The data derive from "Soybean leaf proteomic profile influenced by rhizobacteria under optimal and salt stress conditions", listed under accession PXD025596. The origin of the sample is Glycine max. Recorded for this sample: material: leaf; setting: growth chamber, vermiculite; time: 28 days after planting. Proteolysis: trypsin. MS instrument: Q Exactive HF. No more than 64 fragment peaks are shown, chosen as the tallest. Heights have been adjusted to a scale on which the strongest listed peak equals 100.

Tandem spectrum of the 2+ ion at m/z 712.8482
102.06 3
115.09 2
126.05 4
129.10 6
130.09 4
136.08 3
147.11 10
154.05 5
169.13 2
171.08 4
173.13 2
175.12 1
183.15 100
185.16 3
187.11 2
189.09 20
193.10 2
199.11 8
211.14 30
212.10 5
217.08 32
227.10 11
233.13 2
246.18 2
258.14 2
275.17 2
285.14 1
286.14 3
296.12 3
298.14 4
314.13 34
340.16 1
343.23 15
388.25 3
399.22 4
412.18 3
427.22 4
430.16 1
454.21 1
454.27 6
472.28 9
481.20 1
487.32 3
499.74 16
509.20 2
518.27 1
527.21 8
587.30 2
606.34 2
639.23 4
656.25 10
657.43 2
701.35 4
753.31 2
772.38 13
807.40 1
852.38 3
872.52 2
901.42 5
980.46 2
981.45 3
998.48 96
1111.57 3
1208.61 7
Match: SEPIPEANDEPVK (confident)
Mods: none
Chemical formula: C61H97N15O24
Calculated monoisotopic mass: 1423.6831 Da
Error: -0.9 ppm
Explained intensity: 87%
Backbone bonds with an ion: 11 of 12
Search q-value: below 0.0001
Precursor neutral mass: 1423.682 Da
Peak identities: imm(E) = 102.06 | y1-H2O = 129.10 | y1-NH3 = 130.09 | y1 = 147.11 | int PI-CO = 183.15 | a2 = 189.09 | int EP-CO = 199.11 | int PI = 211.14 | b2 = 217.08 | int EP = 227.10 | y2 = 246.18 | a3 = 286.14 | b3-H2O = 296.12 | int PEA = 298.14 | b3 = 314.13 | y3 = 343.23 | a4 = 399.22 | int PEAN = 412.18 | b4 = 427.22 | int EAND = 430.16 | y4-H2O = 454.27 | y4 = 472.28 | y9²⁺ = 499.74 | int PEAND = 527.21 | y5 = 587.30 | int PEANDE = 656.25 | y6 = 701.35 | y7 = 772.38 | y8 = 901.42 | y9-H2O = 980.46 | y9-NH3 = 981.45 | y9 = 998.48 | y10 = 1111.57 | y11 = 1208.61